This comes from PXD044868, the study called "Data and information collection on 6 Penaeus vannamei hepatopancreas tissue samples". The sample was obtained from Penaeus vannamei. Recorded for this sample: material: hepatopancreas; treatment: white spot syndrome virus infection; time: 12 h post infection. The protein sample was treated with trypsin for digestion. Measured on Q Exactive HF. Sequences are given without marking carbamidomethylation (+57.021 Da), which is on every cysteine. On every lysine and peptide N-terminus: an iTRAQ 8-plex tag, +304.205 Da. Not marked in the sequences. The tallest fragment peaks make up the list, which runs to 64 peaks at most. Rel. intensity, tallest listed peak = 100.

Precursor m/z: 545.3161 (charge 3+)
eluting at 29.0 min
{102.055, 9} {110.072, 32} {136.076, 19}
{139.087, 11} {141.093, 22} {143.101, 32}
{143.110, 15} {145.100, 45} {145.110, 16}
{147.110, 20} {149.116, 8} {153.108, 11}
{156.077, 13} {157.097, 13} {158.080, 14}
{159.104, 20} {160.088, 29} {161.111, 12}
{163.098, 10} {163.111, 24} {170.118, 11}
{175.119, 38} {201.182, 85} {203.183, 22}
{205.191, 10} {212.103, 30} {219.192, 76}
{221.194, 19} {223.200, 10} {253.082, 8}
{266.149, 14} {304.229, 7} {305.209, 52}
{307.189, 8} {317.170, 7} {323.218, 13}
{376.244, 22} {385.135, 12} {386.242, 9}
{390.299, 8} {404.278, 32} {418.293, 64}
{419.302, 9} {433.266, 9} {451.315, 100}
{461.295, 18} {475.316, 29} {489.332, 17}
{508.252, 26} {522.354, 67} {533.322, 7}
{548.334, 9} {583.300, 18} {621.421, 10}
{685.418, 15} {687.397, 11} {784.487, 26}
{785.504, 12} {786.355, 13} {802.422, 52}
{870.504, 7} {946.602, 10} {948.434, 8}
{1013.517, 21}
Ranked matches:
1) LGPDDPNVAK: very strong
Molecular formula: C58[13C]14H120N18[15N]2O22; Precursor mass error: -1.9 ppm; Share of listed intensity explained: 30%; Cleavages seen: 7 of 9; Source protein: Kinesin light chain (C7M84_001629, A0A423TT64); Residues: 377-386; Protein's organism: Penaeus vannamei; Observed mass: 1632.926 Da; Order not fixed by the main ion series: P3-D4, P6-N7
Peak labels: 305.209 -> whole tag, 385.135 -> int GPDD, 390.299 -> a(1), 418.293 -> b(1), 451.315 -> y(1), 475.316 -> b(2), 522.354 -> y(2), 621.421 -> y(3), 687.397 -> b(4), 802.422 -> b(5), 1013.517 -> b(7)